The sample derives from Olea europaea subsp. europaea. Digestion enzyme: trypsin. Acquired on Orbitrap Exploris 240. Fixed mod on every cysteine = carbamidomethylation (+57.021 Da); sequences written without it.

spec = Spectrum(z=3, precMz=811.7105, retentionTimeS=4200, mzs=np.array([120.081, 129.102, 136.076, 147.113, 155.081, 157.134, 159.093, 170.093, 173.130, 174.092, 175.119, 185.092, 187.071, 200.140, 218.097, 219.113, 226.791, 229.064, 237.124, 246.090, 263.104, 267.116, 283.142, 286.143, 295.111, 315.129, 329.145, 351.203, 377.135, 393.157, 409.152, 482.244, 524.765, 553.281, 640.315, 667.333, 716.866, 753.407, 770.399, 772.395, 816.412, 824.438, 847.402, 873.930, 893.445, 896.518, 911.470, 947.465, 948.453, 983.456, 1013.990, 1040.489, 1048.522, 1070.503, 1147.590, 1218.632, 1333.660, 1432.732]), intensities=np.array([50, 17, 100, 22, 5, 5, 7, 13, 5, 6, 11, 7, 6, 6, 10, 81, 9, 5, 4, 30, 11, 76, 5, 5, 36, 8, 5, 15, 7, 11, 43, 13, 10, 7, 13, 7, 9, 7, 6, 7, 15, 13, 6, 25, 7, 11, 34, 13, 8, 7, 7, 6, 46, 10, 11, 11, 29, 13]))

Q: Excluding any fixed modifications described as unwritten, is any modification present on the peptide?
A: Negative.

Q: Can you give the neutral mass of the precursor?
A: 2432.110 Da [(m/z − 1.00728) × 3].

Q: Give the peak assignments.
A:
136.076: Imm-Y
267.116: a2
120.081: Imm-F
1048.522: y10
409.152: b3
295.111: b2
911.470: y9
246.090: internal MN
1333.660: y13
873.930: y17++
147.113: y1
129.102: y1-H2O
351.203: y3
816.412: y16++
640.315: y6
824.438: y8
1432.732: y14
947.465: y18++
482.244: y4
263.104: internal FD
1218.632: y12
393.157: internal NMF
1147.590: y11
524.765: y10++
218.097: internal MN-CO
716.866: y14++
315.129: internal DAQ
667.333: y13++
553.281: y5
772.395: y15-NH3++
753.407: y7
893.445: y9-H2O
187.071: internal DA
286.143: internal VDA

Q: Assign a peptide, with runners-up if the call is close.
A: YMNMFDAQVDAVHSALSAMGFK, probability 99%

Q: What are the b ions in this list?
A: b2 and b3.

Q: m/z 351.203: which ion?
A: The peak at m/z 351.203 comes from y3, that is, the last 3 residues (GFK), charge 1+.

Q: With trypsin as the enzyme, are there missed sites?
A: No.

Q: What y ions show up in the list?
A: y1, y3, y4, y5, y6, y7, y8, y9, y10, y11, y12, y13, y14, y16, y17 and y18.